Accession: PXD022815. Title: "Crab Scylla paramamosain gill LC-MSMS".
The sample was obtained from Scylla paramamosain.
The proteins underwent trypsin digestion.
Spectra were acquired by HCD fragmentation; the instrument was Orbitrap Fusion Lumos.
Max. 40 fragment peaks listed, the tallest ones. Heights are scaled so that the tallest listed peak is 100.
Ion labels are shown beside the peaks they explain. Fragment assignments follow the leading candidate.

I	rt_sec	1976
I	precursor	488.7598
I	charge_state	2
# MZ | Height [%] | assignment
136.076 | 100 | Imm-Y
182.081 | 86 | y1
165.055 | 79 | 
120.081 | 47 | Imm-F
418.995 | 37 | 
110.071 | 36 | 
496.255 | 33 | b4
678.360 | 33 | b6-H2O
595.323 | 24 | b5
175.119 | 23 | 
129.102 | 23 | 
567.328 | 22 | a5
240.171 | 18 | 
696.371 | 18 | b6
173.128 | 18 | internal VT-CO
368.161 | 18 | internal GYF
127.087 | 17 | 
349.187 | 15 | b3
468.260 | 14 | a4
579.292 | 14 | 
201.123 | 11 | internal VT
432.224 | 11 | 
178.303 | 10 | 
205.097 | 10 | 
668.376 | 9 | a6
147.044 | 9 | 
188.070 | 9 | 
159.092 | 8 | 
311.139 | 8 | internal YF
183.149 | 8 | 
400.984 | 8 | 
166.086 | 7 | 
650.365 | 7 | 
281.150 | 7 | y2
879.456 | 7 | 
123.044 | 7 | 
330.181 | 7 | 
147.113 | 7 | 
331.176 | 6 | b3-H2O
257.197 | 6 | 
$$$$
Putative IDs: {"KGYFVTVY": 0.99}
Mods: none
Error: -1.6 ppm
Matched intensity: 56%
Cleavages seen: 5 of 7
Order taken from the database: K1-Y3